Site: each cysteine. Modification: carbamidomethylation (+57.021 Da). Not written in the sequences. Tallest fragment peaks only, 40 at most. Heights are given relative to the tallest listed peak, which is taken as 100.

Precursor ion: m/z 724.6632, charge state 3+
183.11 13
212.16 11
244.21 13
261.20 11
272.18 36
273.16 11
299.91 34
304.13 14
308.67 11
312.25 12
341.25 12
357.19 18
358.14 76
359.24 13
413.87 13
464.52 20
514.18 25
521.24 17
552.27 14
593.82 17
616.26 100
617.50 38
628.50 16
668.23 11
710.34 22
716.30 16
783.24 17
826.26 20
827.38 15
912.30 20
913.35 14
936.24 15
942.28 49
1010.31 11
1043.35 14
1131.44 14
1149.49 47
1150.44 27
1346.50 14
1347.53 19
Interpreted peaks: 358.14 = y3, 521.24 = y4, 668.23 = y5, 783.24 = y6, 912.30 = y7, 1043.35 = y8, 1346.50 = y11, 304.13 = b2, 616.26 = b5, 308.67 = b5(2+), 357.19 = b6(2+), 413.87 = b7(2+), 261.20 = y2 or y4(2+), 826.26 = b7 or b14(2+), 359.24 = y3 13C, 913.35 = y7 13C
Possible sequences: {"RM[Oxidation]PSQPLTDSMEDFYPNK": "99%"}
Mods: oxidation on M2 | Matched intensity: 43% | Cleavages seen: 10 of 17 | Protein's organism: Homo sapiens | Measured neutral mass: 2170.968 Da

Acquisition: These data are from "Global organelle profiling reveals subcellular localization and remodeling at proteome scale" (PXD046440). Organisms in this study: Homo sapiens and Human coronavirus OC43. Experimental condition: strain: HEK293; material: cells. Proteolytic enzyme: trypsin. Instrument: Orbitrap Fusion Lumos (fragmentation by HCD). Fragment tolerance: 0.5 m/z.